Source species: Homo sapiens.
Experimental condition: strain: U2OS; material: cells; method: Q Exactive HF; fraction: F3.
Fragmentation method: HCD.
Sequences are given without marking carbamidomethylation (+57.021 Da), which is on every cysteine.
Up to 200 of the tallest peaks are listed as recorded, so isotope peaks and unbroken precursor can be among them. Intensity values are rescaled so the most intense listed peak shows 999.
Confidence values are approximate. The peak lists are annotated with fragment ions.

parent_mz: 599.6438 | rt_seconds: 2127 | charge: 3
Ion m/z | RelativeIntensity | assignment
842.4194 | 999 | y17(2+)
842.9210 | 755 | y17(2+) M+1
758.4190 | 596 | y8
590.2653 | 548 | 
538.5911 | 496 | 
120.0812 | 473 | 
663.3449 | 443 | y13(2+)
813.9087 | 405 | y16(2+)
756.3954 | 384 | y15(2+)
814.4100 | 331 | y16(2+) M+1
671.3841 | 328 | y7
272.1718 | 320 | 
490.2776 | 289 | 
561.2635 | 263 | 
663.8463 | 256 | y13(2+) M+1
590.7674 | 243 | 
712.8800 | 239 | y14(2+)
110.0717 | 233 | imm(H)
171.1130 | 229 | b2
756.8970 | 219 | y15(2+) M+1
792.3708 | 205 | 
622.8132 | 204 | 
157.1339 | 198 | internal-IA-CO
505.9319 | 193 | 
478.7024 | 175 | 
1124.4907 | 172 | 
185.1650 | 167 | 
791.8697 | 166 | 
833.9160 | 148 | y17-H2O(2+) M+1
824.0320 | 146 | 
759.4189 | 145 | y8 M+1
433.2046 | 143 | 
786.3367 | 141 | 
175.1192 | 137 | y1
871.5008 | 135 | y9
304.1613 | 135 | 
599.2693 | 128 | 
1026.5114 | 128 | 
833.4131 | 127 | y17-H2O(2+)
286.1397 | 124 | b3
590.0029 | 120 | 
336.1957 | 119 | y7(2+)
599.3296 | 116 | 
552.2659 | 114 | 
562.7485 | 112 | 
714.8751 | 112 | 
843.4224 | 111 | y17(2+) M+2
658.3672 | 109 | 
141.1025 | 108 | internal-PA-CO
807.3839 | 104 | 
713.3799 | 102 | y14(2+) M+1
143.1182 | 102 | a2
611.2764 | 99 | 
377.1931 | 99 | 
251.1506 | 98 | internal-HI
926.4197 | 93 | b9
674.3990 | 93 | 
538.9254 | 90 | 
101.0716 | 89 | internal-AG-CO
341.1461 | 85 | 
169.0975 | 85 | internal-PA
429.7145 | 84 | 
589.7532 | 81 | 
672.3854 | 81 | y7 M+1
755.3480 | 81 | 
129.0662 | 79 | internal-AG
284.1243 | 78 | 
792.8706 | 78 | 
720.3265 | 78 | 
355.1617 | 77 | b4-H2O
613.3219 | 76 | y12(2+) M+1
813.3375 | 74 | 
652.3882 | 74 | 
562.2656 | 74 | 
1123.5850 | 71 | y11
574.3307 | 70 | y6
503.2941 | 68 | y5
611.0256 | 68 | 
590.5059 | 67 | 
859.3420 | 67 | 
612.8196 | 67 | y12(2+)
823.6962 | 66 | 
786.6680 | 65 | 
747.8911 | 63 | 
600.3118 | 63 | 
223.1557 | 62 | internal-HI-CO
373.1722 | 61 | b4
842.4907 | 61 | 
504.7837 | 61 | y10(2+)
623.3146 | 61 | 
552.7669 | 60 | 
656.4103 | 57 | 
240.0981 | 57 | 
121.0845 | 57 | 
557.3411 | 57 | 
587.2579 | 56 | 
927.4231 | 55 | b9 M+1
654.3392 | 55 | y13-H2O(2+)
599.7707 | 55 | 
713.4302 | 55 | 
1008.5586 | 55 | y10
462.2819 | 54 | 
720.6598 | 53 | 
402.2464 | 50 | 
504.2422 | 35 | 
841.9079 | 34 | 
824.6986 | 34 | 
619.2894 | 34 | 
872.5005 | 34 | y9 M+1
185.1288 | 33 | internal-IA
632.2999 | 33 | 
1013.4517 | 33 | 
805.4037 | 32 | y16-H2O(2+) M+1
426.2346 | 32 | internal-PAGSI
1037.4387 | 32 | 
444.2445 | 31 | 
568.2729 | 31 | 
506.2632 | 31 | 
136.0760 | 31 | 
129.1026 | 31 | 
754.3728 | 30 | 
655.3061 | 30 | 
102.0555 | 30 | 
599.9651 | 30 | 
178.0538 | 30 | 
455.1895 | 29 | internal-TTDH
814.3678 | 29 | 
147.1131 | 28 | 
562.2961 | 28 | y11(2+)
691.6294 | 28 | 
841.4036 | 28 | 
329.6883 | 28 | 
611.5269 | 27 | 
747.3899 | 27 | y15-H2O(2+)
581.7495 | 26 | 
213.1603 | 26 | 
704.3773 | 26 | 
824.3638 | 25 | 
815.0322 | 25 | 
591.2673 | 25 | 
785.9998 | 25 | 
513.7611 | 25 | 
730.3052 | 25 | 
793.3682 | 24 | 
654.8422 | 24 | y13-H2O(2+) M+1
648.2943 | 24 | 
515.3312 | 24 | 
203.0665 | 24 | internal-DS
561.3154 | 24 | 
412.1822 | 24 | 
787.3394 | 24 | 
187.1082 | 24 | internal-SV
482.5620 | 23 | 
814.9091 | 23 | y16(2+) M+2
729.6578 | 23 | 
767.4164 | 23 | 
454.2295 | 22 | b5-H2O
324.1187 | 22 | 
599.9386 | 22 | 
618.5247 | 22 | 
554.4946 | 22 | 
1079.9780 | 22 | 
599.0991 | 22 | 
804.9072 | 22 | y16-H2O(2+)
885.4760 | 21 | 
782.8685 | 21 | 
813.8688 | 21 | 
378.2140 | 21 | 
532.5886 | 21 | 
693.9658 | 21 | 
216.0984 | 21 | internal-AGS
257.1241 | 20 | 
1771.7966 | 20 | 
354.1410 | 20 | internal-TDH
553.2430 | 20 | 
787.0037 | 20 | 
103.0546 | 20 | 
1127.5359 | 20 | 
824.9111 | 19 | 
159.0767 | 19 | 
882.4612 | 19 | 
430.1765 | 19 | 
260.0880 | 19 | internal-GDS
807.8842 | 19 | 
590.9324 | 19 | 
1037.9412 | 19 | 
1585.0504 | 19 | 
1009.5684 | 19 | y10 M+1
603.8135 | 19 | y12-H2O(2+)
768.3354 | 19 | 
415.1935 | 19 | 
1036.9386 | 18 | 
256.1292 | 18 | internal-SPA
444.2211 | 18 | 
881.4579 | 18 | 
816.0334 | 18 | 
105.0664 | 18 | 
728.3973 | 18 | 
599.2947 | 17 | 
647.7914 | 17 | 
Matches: {"LGDSVTTDHISPAGSIAR": "99%"}
Precursor error: +1.7 ppm; Bond coverage: 14 of 17; Protein: Iron-responsive element-binding protein 2 (IREB2, P48200); Protein positions: 746-763; Species: Homo sapiens; Precursor neutral mass: 1795.910 Da; Order not fixed by the main ion series: G14-A17